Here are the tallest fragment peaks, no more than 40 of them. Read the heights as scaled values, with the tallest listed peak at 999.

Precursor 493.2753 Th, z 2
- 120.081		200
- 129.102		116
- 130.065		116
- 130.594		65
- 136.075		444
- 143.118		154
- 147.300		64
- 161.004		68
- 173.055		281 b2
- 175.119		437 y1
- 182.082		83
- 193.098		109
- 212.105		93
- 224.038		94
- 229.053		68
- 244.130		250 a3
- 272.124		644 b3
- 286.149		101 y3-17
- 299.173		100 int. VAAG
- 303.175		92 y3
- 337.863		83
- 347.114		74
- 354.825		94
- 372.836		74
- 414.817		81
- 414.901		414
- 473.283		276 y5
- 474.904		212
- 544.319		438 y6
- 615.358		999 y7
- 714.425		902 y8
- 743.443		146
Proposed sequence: DGVVAAGLGAR
Probability: 0.99
Alternatives: n/a
Mods: none | Calculated monoisotopic mass: 984.5352 Da | Bond coverage: 7 of 10 | Species: Salpingoeca rosetta | Measured neutral mass: 984.536 Da | Residues whose order the peaks leave open: D1-G2, G7-L8, G9-A10

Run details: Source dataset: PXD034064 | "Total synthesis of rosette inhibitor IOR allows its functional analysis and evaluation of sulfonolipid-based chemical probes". The study examines the function and protein binding partners of the bacterial sulfonolipid IOR-1A, an inhibitor of rosette formation in the choanoflagellate Salpingoeca rosetta. Synthetic photoaffinity IOR probes were applied to live cells or lysates of S. rosetta and of the bacteria Algoriphagus machipongonensis and Echinicola pacifica. After UV crosslinking, probe-bound proteins were enriched and identified by chemical proteomics. The enzyme used for digestion was trypsin.